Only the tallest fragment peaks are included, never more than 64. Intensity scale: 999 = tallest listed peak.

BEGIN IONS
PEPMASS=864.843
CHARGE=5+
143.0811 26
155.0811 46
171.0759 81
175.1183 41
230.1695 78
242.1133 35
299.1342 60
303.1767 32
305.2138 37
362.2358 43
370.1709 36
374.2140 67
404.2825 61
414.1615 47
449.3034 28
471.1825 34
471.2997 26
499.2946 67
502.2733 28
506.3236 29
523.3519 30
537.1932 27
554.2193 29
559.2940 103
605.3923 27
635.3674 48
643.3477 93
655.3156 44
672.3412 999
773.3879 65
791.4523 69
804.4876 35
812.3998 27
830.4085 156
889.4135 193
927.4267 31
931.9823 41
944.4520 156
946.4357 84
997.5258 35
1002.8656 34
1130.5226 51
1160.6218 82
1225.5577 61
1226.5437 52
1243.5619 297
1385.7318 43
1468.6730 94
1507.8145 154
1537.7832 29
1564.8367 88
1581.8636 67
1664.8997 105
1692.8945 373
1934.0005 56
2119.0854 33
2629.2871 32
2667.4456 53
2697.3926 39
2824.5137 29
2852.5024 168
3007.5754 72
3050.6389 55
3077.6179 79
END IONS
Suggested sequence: (tmtpro)-GHSGM(ox)DGLK(tmtpro)GQP(ox)GAQGVK(tmtpro)GEP(ox)GAP(ox)GENGTP(ox)GQAGAR
Reliability: moderate, 70%
Fragment assignments: 143.0811: internal P(ox)G-28; 171.0759: internal P(ox)G; 175.1183: y1; 242.1133: internal QP(ox); 299.1342: internal GQP(ox); 303.1767: y3; 305.2138: cleaved tag; 362.2358: b1; 370.1709: internal QP(ox)GA; 374.2140: y4; 414.1615: internal P(ox)GEN; 471.1825: internal P(ox)GENG; 471.2997: a2; 499.2946: b2; 502.2733: y5; 559.2940: y6; 643.3477: b4; 655.3156: y7-17; 672.3412: y7; 773.3879: y8; 812.3998: y9-18; 830.4085: y9; 927.4267: y10-17; 931.9823: b13^2+; 944.4520: y10; 1002.8656: b22^3+; 1130.5226: y12; 1225.5577: y13-18; 1226.5437: y13-17; 1243.5619: y13; 1507.8145: b9; 1564.8367: b10; 1664.8997: a11; 1692.8945: b11; 1934.0005: b14; 2119.0854: b16; 3077.6179: b23

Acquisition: This one is from Mus musculus. The sample: strain: C57BL/6J; genotype: wild type; mixed in run: ages 6, 15, 24 and 30 months. Cleavage enzyme: trypsin. The instrument used was Orbitrap Fusion Lumos.